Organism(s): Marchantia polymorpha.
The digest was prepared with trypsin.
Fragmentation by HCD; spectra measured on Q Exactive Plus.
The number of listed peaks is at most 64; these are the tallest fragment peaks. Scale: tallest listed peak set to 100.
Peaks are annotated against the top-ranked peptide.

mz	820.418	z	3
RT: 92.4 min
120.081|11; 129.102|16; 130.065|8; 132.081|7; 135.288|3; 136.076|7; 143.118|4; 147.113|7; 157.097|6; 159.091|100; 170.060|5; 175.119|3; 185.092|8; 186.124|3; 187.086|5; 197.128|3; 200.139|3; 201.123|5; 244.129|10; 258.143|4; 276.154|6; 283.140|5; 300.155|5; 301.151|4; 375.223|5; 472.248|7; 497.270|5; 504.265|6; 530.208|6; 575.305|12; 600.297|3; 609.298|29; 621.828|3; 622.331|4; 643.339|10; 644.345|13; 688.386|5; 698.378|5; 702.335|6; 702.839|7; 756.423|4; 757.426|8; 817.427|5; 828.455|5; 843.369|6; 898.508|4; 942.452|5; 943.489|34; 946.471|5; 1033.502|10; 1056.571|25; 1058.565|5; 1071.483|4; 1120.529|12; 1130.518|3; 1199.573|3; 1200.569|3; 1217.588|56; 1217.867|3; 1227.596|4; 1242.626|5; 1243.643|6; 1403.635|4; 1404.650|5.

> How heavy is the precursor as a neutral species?
From (m/z − 1.00728) × 3 we get 2458.232 Da.

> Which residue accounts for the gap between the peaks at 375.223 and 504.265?
Taking the difference yields 129.042, in agreement with glutamate (E), residue mass 129.043.

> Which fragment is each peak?
120.081 imm F; 129.102 y1-18; 147.113 y1; 157.097 PS-28 internal; 159.091 imm W; 185.092 PS internal; 186.124 GK internal; 197.128 PV internal; 258.143 y2-18; 276.154 y2; 283.140 b3-18; 300.155 LAD internal; 301.151 b3; 375.223 y3; 472.248 b9(2+); 497.270 b5; 504.265 y4; 530.208 PSSEE internal; 575.305 y5; 600.297 y11-18(2+); 609.298 y11(2+); 621.828 b11(2+); 622.331 b11(2+) M+1; 643.339 PVFLAD internal; 644.345 b6; 688.386 y6; 702.335 y12(2+); 702.839 y12(2+) M+1; 757.426 b7; 817.427 y7; 828.455 b8; 943.489 b9; 946.471 y8; 1033.502 y9; 1056.571 b10; 1120.529 y10; 1199.573 y11-18; 1200.569 y11-17; 1217.588 y11

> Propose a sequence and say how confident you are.
DGKPVFLADIWPSSEEIAEVEK 99%

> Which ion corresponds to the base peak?
m/z 159.091 represents imm W, namely the immonium ion of tryptophan.

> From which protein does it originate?
aconitate hydratase (AXG93_1409s1050, A0A176WHX0), residues 818 to 839.